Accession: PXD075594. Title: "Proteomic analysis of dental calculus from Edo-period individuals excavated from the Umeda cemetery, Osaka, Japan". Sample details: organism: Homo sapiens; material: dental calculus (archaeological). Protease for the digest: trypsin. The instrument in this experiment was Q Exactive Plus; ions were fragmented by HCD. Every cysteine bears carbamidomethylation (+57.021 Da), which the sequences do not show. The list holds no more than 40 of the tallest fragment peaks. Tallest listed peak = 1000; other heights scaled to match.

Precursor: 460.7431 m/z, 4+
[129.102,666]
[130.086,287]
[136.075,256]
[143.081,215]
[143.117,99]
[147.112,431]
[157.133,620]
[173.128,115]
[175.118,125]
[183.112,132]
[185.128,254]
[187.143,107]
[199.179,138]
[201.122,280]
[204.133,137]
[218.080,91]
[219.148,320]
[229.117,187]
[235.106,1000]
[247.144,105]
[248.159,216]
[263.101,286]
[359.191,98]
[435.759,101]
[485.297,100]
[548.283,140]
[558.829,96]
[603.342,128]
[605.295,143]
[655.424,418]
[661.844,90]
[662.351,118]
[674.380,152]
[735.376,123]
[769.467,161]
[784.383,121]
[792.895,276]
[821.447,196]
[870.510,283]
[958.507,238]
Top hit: AAIDFLNHHFANLQTK (very high)
Modifications: none
Calculated mass: 1838.9428 Da
Mass error: +0.3 ppm
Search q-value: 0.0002
Neutral mass: 1838.943 Da
Residues the ladder does not order: L6-N7, N12-Q14
Fragment assignments: 129.102 (y1-H2O); 130.086 (y1-NH3); 143.081 (b2); 147.112 (y1); 248.159 (y2); 359.191 (y3-NH3); 548.283 (y9++); 603.342 (y5); 661.844 (y11++); 662.351 (y11++ isotope); 674.380 (y6); 735.376 (y12++); 784.383 (y13-NH3++); 792.895 (y13++); 821.447 (y7); 958.507 (y8)